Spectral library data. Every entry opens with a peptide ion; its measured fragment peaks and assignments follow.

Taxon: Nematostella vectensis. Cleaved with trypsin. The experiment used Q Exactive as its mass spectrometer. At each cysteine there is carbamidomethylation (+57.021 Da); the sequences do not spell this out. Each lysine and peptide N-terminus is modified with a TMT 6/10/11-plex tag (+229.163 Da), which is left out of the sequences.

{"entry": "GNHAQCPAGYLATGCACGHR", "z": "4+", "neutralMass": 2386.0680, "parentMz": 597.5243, "peak_list": [[101.071,797,"imm. Q"],[110.071,2167,"imm. H"],[116.016,293],[133.043,2306,"imm. C(cam)"],[136.075,7334,"imm. Y"],[141.102,613,"PA-CO internal"],[145.097,336,"AT-CO internal"],[155.081,342,"AT-H2O internal"],[158.092,422,"y1-NH3"],[169.096,978,"PA internal"],[173.091,451,"AT internal"],[175.118,3499,"y1"],[193.096,504],[195.087,355,"GH internal"],[198.086,322],[200.102,309,"AQ internal"],[204.079,316],[218.058,400,"GC internal"],[226.118,2129,"PAG internal"],[230.169,307,"intact tag"],[252.144,316],[289.095,451,"QC internal"],[295.150,343,"y2-NH3"],[312.176,526,"y2"],[329.126,685,"CPA internal"],[352.172,300,"y3-NH3"],[361.185,1726],[386.147,811,"QCP internal"],[389.180,787,"PAGY internal"],[401.233,1379,"b2"],[510.296,2546,"a3"],[512.201,401,"y4-NH3"],[521.216,437],[529.228,2083,"y4"],[538.291,5044,"b3"],[581.333,342,"a4"],[600.264,2681,"y5"],[609.328,3098,"b4"],[626.354,742],[709.391,687,"a5"],[737.386,6021,"b5"],[743.267,434,"y6-NH3"],[754.412,630],[760.294,1881,"y6"],[806.407,2062],[817.315,3777,"y7"],[869.421,2461,"a6"],[880.390,749,"b6-NH3"],[897.416,10000,"b6"],[900.351,326,"y8-H2O"],[903.459,711],[918.362,3201,"y8"],[971.389,583,"y9-H2O"],[989.400,2051,"y9"],[994.468,716,"b7"],[1037.510,598,"a8"],[1065.505,3345,"b8"],[1094.532,1096,"a9"],[1102.483,478,"y10"],[1105.500,586,"b9-NH3"],[1122.526,9414,"b9"],[1257.593,3818,"a10"],[1285.588,2920,"b10"],[1398.671,446,"b11"]]}
How sure: 0.99

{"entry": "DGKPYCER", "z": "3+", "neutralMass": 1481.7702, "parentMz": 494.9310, "peak_list": [[100.103,212],[102.055,409,"imm. E"],[112.087,1130,"imm. R-NH3"],[113.071,202],[115.086,468],[116.070,609],[132.069,216],[133.042,638,"imm. C(cam)"],[136.076,532,"imm. Y"],[158.092,1044,"y1-NH3"],[158.135,529],[175.118,4656,"y1"],[176.159,558],[188.159,484],[230.169,2145,"intact tag"],[233.127,309],[248.180,250],[269.123,249],[273.211,280],[290.079,278],[304.160,353,"y2"],[345.196,1384,"b1"],[379.738,253],[402.217,228,"b2"],[415.285,359],[419.243,313],[433.260,443],[447.164,345,"y3-NH3"],[464.190,266,"y3"],[509.797,197],[574.350,204],[601.348,236],[602.345,795],[662.826,3164],[707.278,276,"y5-NH3"],[724.305,1415,"y5"],[731.478,1157,"a3"],[759.473,2937,"b3"],[784.338,196],[830.345,223],[942.467,1696],[980.458,252],[981.454,884],[988.622,563],[991.594,1375,"a5"],[1019.588,2108,"b5"],[1088.609,635],[1096.480,250],[1138.582,3215,"y7"],[1150.497,264],[1151.527,322],[1151.623,947,"a6"],[1166.520,499],[1168.516,1422],[1179.618,1046,"b6"],[1234.633,301],[1253.608,921],[1265.607,232],[1280.665,852],[1307.621,1227],[1325.643,10000],[1353.638,258],[1391.763,444],[1464.762,253]]}
How sure: 0.99

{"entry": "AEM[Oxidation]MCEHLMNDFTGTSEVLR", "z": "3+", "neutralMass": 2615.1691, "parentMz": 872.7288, "peak_list": [[102.055,671,"imm. E"],[104.053,401,"imm. M"],[110.071,10000,"imm. H"],[120.081,428,"imm. F"],[133.043,528,"imm. C(cam)"],[136.075,934],[140.047,640],[175.118,2012,"y1"],[176.159,261],[199.070,307],[221.102,671],[223.154,375,"HL-CO internal"],[230.169,1495,"intact tag"],[251.149,469,"HL internal"],[267.108,359,"EH internal"],[271.175,352,"y2-NH3"],[290.079,275,"CE internal"],[301.206,302,"b1"],[376.275,777],[387.271,572,"y3"],[389.176,277],[402.253,340,"a2"],[430.248,507,"b2"],[513.286,398,"b3-CH4SO"],[544.727,378],[563.265,332],[577.284,887,"b3"],[591.363,516],[603.344,298,"y5"],[644.326,571,"b4-CH4SO"],[680.326,275,"a4"],[708.325,519,"b4"],[737.836,291],[761.411,762,"y7"],[804.355,705,"b5-CH4SO"],[827.052,351],[862.459,1382,"y8"],[868.351,480,"b5"],[905.402,559],[925.931,608],[933.396,2722,"b6-CH4SO"],[961.438,376],[969.397,367,"a6"],[997.395,2161,"b6"],[1009.528,2108,"y9"],[1042.452,283],[1042.461,1882],[1070.455,4597,"b7-CH4SO"],[1106.458,2460,"b17-H2O 2+"],[1124.552,1076,"y10"],[1134.453,3760,"b7"],[1183.538,592,"b8-CH4SO"],[1219.542,552,"a8"],[1238.596,1945,"y11"],[1247.537,481,"b8"],[1369.638,2400,"y12"],[1482.723,1014,"y13"],[1543.647,790,"b11-CH4SO"],[1587.771,345],[1608.647,388],[1687.779,964],[1744.921,2152],[2535.150,436],[2553.176,634]]}
How sure: 0.98

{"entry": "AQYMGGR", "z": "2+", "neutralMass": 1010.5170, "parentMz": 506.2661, "peak_list": [[101.071,457,"imm. Q"],[104.053,1539,"imm. M"],[110.071,871],[112.087,2354,"imm. R-NH3"],[113.071,588],[114.066,755],[115.086,1416],[116.070,1632],[120.081,593],[136.075,1470,"imm. Y"],[158.092,5132,"y1-NH3"],[175.118,10000,"y1"],[176.159,731],[188.159,1143],[215.113,695,"y2-NH3"],[229.129,1337],[230.169,8433,"intact tag"],[246.155,753],[248.180,490],[272.134,1821,"y3-NH3"],[273.211,972,"a1"],[287.190,933],[287.662,453],[289.160,435,"y3"],[301.206,1315,"b1"],[316.160,576],[359.211,575],[376.274,862],[403.171,535,"y4-NH3"],[406.263,566],[420.198,500,"y4"],[429.264,3135,"b2"],[434.259,792],[491.264,604],[521.290,1454],[564.332,1675,"a3"],[566.238,449,"y5-NH3"],[578.281,620],[583.262,662,"y5"],[592.326,5420,"b3"],[651.364,585],[653.378,467],[654.326,555],[661.348,977],[667.395,467],[679.358,2375],[711.322,970,"y6"],[723.366,1161,"b4"],[725.354,784],[730.368,510],[738.395,782],[748.378,1344],[766.389,2482],[780.387,1017,"b5"],[782.363,2004],[809.429,611],[836.359,733],[837.410,952,"b6"],[839.397,854],[853.389,3491],[853.456,751],[854.390,8472],[857.419,6177],[993.525,1193]]}
How sure: 0.99

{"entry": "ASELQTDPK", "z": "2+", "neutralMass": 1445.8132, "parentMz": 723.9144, "peak_list": [[110.071,145],[140.047,997],[168.065,214],[175.118,230],[176.159,425],[188.159,181],[230.170,2461,"intact tag"],[266.078,162],[273.212,430,"a1"],[284.089,116],[301.206,936,"b1"],[307.104,215],[315.202,101],[316.199,450],[325.115,140],[360.244,133,"a2"],[376.275,644,"y1"],[388.238,463,"b2"],[472.324,236],[473.327,10000,"y2"],[489.287,314,"a3"],[499.271,113,"b3-H2O"],[507.312,114],[517.281,1337,"b3"],[588.353,227,"y3"],[602.369,231,"a4"],[630.365,888,"b4"],[642.847,313],[647.390,106],[670.337,200],[689.402,203,"y4"],[730.429,203,"a5"],[758.422,798,"b5"],[817.459,213,"y5"],[859.470,385,"b6"],[902.514,198],[930.459,108],[930.549,185,"y6"],[956.485,311,"b7-H2O"],[974.496,5151,"b7"],[1146.616,231,"y8"],[1217.659,162],[1271.673,162],[1288.692,277],[1289.690,1174],[1428.808,286]]}
How sure: 0.99

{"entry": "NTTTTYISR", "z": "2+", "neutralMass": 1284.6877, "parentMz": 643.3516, "peak_list": [[110.071,1127],[112.087,882,"imm. R-NH3"],[120.081,1204],[133.043,1906],[136.075,3677,"imm. Y"],[139.050,1394],[158.092,978,"y1-NH3"],[161.037,607],[175.119,4441,"y1"],[176.159,1131],[178.064,4863],[188.159,709],[204.079,586],[213.032,530],[230.059,506],[230.169,7783,"intact tag"],[244.129,753],[245.124,1542,"y2-NH3"],[248.180,589],[262.150,671,"y2"],[269.112,620],[287.191,969],[301.206,985],[316.217,517,"a1"],[319.139,706],[321.067,1499],[344.212,1448,"b1"],[356.694,785],[358.207,700,"y3-NH3"],[365.699,1114],[372.279,1937],[376.274,4392],[377.125,540],[400.274,3406],[414.290,1503],[445.260,614,"b2"],[458.280,443],[477.322,1035],[487.306,714],[504.333,1332],[513.333,887],[543.323,2288],[612.329,508],[621.337,2903,"y5-H2O"],[647.352,721,"b4"],[664.382,509],[730.389,1077,"b5-H2O"],[748.401,2551,"b5"],[801.377,470],[809.383,872],[818.399,2158],[841.438,829,"y7"],[883.467,537,"a6"],[893.453,771,"b6-H2O"],[911.464,2222,"b6"],[942.485,886,"y8"],[965.469,2939],[1024.544,683,"b7"],[1056.529,1356],[1084.537,1154],[1110.552,984],[1127.567,2062],[1128.564,10000],[1267.679,2505]]}
How sure: 0.99